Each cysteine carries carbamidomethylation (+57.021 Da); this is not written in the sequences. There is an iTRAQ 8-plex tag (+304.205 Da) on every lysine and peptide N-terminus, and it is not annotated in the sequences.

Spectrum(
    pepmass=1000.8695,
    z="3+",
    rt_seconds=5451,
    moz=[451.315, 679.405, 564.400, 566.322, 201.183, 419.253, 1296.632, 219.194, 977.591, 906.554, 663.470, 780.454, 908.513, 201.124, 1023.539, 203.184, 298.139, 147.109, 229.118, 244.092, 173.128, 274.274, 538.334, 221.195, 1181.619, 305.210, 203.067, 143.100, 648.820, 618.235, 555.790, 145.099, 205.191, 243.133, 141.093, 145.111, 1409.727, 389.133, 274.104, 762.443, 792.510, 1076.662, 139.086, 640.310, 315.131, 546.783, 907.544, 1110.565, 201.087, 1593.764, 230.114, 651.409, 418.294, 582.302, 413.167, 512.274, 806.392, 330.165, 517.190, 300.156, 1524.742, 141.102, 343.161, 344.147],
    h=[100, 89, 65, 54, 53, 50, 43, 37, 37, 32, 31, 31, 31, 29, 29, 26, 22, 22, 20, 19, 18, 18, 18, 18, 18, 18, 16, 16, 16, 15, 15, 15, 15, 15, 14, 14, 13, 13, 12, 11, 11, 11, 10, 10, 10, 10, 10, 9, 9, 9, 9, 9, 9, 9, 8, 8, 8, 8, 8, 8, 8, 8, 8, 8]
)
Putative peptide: NFLTQDSADLDSIEAVANEVLK 99%
Formula: C117[13C]14H214N32[15N]2O45
Monoisotopic mass: 2999.5913 Da
Precursor error: -1.5 ppm
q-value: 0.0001
Protein: Laminin subunit beta-1 (LAMB1, P07942)
Position in protein: 1509-1530
Species: Homo sapiens
Residues whose order the peaks leave open: A8-D9, S12-A15
Peak assignments: SI-CO internal at 173.13, EA internal at 201.09, SI internal at 201.12, DS internal at 203.07, DL internal at 229.12, TQ internal at 230.11, IE internal at 243.13, QD internal at 244.09, DSA internal at 274.10, ADL internal at 300.16, whole tag at 305.21, ANE internal at 315.13, SIE internal at 330.17, NEV internal at 343.16, DLD internal at 344.15, b1 at 419.25, y1 at 451.32, y2 at 564.40, b2 at 566.32, a3 at 651.41, y3 at 663.47, b3 at 679.41, b4-H2O at 762.44, b4 at 780.45, y4 at 792.51, y5 at 906.55, b5 at 908.51, y6 at 977.59, b6 at 1023.54, y7 at 1076.66, b7 at 1110.57, b9 at 1296.63, b10 at 1409.73, b11 at 1524.74, b12-H2O at 1593.76

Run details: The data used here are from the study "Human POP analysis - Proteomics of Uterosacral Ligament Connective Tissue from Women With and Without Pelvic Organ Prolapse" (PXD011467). Material from Homo sapiens was analysed. Conditions of this sample: material: uterosacral ligament connective tissue. Proteins were subjected to digestion with trypsin. The mass spectrometer used for acquisition was Q Exactive.